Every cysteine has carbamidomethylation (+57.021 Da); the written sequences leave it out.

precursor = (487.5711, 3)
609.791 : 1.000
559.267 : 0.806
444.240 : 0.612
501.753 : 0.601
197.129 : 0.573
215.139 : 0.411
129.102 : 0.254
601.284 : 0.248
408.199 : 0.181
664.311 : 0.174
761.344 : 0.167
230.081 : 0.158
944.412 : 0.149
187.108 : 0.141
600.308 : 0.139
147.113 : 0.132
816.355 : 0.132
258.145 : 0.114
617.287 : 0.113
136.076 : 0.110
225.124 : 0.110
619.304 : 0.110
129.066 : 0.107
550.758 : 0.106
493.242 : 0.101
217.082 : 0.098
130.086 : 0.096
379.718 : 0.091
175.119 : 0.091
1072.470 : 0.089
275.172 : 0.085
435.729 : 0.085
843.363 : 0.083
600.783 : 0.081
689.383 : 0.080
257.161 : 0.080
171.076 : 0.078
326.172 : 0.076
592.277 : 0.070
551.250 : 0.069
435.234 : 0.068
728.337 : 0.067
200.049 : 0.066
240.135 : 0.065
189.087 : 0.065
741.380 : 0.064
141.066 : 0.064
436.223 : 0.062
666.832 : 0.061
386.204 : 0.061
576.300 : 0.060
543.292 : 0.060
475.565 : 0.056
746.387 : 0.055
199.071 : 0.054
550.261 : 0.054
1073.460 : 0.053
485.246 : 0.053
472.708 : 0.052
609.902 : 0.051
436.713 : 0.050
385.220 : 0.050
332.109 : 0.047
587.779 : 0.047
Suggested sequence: ELTDDERAQQQK [very high]
Mods: none
Precursor mass error: +0.8 ppm
Explained intensity: 60%
Bond coverage: 7 of 11
Taxon: Mycobacterium tuberculosis
Precursor neutral mass: 1459.691 Da
Order taken from the database: E1-L2, R7-Q10
Assignments: 147.113 y1, 275.172 y2, 379.718 y6++, 444.240 y7++, 501.753 y8++, 559.267 y9++, 609.791 y10++, 129.102 y1-H2O, 130.086 y1-NH3, 257.161 y2-H2O, 258.145 y2-NH3, 385.220 y3-H2O, 386.204 y3-NH3, 435.234 y7-H2O++, 435.729 y7-NH3++, 493.242 y8-NH3++, 550.261 y9-H2O++, 550.758 y9-NH3++, 600.783 y10-H2O++, 601.284 y10-NH3++, 225.124 b2-H2O, 326.172 b3-H2O, 215.139 a2, 189.087 internal TD-CO, 199.071 internal TD-H2O, 217.082 internal TD, 332.109 internal TDD, 485.246 internal ERAQ

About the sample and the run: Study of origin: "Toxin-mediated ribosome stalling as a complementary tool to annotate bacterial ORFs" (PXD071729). The material is from Mycobacterium tuberculosis H37Rv. Enzyme used for proteolysis: trypsin. Instrument for these spectra: Orbitrap Eclipse.